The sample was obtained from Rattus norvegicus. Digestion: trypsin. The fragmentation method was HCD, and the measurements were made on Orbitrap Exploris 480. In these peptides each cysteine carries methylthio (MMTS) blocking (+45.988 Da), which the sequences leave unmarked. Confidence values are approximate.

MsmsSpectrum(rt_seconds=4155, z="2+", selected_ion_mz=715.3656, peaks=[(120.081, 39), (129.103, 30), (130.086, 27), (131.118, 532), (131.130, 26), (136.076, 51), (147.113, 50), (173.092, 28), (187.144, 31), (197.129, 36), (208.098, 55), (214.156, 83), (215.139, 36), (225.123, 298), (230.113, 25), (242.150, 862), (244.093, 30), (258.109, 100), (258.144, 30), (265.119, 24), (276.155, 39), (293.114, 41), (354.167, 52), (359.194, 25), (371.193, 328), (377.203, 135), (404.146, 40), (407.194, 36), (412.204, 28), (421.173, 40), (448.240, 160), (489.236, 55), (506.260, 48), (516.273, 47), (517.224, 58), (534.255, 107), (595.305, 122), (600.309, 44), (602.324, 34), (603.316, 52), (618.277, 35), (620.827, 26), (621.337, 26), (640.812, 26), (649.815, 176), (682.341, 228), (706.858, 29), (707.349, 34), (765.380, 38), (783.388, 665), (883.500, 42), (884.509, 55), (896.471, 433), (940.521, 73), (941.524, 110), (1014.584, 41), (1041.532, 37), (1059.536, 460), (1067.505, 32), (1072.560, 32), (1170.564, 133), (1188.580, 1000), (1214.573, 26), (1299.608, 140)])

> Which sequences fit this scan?
LQEYITSFATEK (confidence 0.99)

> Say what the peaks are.
147.113	y1
276.155	y2
377.203	y3
448.240	y4
595.305	y5
682.341	y6
783.388	y7
896.471	y8
1059.536	y9
1188.580	y10
242.150	b2
371.193	b3
534.255	b4
129.103	y1-H2O
130.086	y1-NH3
258.144	y2-H2O
359.194	y3-H2O
765.380	y7-H2O
1041.532	y9-H2O
1170.564	y10-H2O
1299.608	y11-NH3
649.815	y11-H2O 2+
225.123	b2-NH3
354.167	b3-NH3
517.224	b4-NH3
214.156	a2
506.260	a4
706.858	prec-NH3 2+
173.092	internal AT
187.144	internal IT-CO
197.129	internal IT-H2O
215.139	internal IT
230.113	internal QE-CO
258.109	internal QE
265.119	internal EY-CO
293.114	internal EY
407.194	internal TSFA
421.173	internal QEY
120.081	immonium F
136.076	immonium Y

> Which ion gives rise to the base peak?
At m/z 1188.580: y10, corresponding to the last 10 residues (EYITSFATEK), charge 1+.

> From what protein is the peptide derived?
Flavin-containing monooxygenase 3 (Fmo3, Q9EQ76), residues 87 to 98.

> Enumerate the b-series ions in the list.
b2, b3 and b4.

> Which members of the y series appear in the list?
y1, y2, y3, y4, y5, y6, y7, y8, y9 and y10.